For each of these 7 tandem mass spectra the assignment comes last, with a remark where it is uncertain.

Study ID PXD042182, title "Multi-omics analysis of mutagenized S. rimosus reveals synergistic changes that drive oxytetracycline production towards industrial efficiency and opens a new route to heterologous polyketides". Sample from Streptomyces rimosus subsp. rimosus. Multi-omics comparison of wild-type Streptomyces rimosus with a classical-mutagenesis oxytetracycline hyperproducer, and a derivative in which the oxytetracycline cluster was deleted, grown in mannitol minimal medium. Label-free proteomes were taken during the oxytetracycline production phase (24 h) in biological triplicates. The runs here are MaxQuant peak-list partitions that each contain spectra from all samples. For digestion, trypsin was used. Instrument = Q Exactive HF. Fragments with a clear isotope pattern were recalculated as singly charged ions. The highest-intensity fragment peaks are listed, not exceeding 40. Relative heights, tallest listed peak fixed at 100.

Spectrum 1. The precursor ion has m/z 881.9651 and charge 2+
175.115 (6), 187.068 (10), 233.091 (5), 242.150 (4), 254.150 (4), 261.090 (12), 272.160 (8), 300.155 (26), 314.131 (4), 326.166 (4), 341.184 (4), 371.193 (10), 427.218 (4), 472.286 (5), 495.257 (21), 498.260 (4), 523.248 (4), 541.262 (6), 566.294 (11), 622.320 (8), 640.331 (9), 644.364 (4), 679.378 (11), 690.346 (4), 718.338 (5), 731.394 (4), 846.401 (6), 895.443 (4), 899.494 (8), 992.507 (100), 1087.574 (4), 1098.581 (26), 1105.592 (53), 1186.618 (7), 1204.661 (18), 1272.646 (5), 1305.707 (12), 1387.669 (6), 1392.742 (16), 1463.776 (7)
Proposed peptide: GEIASTVLPTDLAGYQK - near certain, 99%
Matched intensity: 69%
Backbone bonds with an ion: 9 of 16
Organism: Streptomyces rimosus
Observed mass: 1761.916 Da
Ion assignments: {"242.150": "internal-LAG", "272.160": "a3", "300.155": "b3", "371.193": "b4", "427.218": "internal-LPTD", "495.257": "y4", "498.260": "internal-PTDLA", "541.262": "b6-H2O", "566.294": "y5", "640.331": "b7-H2O", "679.378": "y6", "992.507": "y9", "1087.574": "y10-H2O", "1105.592": "y10", "1204.661": "y11", "1305.707": "y12", "1392.742": "y13", "1463.776": "y14"}

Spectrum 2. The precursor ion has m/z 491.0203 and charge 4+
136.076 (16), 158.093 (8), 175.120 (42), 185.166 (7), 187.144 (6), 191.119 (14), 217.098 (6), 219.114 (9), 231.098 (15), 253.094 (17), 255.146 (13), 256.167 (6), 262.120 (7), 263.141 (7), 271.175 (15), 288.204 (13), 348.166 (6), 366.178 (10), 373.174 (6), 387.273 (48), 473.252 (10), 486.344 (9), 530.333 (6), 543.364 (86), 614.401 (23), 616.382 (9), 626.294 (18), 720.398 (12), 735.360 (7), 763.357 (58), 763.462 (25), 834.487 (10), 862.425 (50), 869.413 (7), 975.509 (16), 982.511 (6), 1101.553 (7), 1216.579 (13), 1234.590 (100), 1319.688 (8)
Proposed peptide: HDLPYHVIGSDLAGVVLR - near certain, 99%
Matched intensity: 76%
Backbone bonds with an ion: 13 of 17
Observed mass: 1960.052 Da
Ion assignments: {"136.076": "imm(Y)", "158.093": "y1-NH3", "175.120": "y1", "253.094": "b2", "256.167": "internal-GVV", "271.175": "y2-NH3", "288.204": "y2", "348.166": "b3-H2O", "366.178": "b3", "373.174": "b6-H2O^2+", "387.273": "y3", "486.344": "y4", "543.364": "y5", "614.401": "y6", "626.294": "b5", "735.360": "a6", "763.357": "b6", "862.425": "b7", "975.509": "b8", "1101.553": "b10-H2O", "1216.579": "b11-H2O", "1234.590": "b11"}

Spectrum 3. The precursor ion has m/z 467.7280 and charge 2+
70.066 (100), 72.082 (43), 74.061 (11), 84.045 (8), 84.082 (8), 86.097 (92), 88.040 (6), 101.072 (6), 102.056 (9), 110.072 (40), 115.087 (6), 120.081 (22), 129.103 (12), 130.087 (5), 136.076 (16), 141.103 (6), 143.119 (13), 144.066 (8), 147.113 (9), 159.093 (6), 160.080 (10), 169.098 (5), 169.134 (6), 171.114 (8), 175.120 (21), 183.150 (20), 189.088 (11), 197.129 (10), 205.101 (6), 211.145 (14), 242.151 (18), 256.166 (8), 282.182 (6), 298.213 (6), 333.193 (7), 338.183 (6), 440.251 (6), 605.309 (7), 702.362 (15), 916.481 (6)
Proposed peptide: MTPADLMR - very likely, 90%
Matched intensity: 41%
Backbone bonds with an ion: 3 of 7
Organism: Streptomyces rimosus
Observed mass: 933.441 Da
Ion assignments: {"70.066": "imm(P)", "74.061": "imm(T)", "86.097": "imm(L/I)", "88.040": "imm(D)", "175.120": "y1", "205.101": "a2", "605.309": "y5", "702.362": "y6"}

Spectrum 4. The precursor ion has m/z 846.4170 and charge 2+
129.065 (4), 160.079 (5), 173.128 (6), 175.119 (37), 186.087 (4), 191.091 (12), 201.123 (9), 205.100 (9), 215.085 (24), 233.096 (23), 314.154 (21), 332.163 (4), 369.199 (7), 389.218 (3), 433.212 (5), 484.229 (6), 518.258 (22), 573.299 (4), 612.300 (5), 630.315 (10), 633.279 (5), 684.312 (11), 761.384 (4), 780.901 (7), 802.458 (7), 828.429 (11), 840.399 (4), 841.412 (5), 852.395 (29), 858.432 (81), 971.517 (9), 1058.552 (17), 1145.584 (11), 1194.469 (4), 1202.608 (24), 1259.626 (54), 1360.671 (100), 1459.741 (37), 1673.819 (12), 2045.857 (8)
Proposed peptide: MTVTGGSSLPKDEVDR - near certain, 99%
Matched intensity: 80%
Backbone bonds with an ion: 14 of 15
Organism: Streptomyces rimosus
Observed mass: 1690.819 Da
Ion assignments: {"173.128": "internal-TV-CO", "175.119": "y1", "201.123": "internal-TV", "205.100": "a2", "215.085": "b2-H2O", "233.096": "b2", "314.154": "b3-H2O", "332.163": "b3", "389.218": "y3", "433.212": "b4", "518.258": "y4", "573.299": "y10^2+", "630.315": "y12^2+", "633.279": "y5", "761.384": "y6", "780.901": "y15^2+", "841.412": "y7-NH3", "858.432": "y7", "971.517": "y8", "1058.552": "y9", "1145.584": "y10", "1202.608": "y11", "1259.626": "y12", "1360.671": "y13", "1459.741": "y14"}

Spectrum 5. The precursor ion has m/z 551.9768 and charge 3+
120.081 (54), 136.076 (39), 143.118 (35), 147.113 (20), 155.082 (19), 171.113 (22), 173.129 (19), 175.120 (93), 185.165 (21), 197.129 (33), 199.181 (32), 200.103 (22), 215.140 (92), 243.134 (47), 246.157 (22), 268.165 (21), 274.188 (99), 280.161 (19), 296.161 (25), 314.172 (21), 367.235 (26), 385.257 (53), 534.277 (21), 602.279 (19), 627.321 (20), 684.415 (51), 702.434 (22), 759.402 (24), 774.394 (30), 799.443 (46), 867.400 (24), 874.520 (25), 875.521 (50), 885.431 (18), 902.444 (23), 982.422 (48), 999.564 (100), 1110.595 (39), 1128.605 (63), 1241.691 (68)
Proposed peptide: ELAVLESLDNGKPIR - near certain, 99%
Matched intensity: 50%
Backbone bonds with an ion: 9 of 14
Organism: Streptomyces rimosus
Observed mass: 1652.909 Da
Ion assignments: {"143.118": "internal-AV-CO", "171.113": "internal-AV", "175.120": "y1", "215.140": "a2", "243.134": "b2", "296.161": "b3-H2O", "314.172": "b3", "385.257": "y3", "684.415": "y6", "799.443": "y7", "999.564": "y9", "1110.595": "y10-H2O", "1128.605": "y10", "1241.691": "y11"}

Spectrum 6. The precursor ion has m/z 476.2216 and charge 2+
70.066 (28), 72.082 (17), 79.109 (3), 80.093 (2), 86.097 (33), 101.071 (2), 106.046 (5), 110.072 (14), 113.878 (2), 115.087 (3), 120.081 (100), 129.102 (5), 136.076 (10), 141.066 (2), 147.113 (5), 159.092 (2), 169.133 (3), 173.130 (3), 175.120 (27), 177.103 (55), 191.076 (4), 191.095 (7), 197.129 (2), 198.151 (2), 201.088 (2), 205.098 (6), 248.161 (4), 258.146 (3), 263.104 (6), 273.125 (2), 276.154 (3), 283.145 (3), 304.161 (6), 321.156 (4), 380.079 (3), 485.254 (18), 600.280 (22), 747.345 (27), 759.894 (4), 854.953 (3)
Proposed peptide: GFFDFYR - very likely, 95%
Matched intensity: 61%
Backbone bonds with an ion: 4 of 6
Organism: Streptomyces rimosus
Observed mass: 950.429 Da
Ion assignments: {"120.081": "imm(F)", "136.076": "imm(Y)", "175.120": "y1", "177.103": "a2", "205.098": "b2", "263.104": "internal-FD", "321.156": "y2-NH3", "485.254": "y3", "600.280": "y4", "747.345": "y5"}

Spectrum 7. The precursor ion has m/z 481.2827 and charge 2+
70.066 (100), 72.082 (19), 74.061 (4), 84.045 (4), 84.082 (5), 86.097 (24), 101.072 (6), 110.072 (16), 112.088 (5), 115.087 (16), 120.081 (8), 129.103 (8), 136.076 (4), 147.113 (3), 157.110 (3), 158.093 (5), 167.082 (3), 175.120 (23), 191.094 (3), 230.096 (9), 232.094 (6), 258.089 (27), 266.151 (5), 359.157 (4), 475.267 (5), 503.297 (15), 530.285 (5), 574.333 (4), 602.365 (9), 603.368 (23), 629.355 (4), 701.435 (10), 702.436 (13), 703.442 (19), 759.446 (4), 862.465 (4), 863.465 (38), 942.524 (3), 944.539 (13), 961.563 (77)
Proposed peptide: RVAFLAER - toss-up, 55%
Observed mass: 960.551 Da
Ion assignments: {"72.082": "imm(V)", "84.045": "imm(E-H2O)", "86.097": "imm(L/I)", "112.088": "imm(R-NH3)", "120.081": "imm(F)", "157.110": "y1-H2O", "158.093": "y1-NH3", "175.120": "y1", "961.563": "parent"}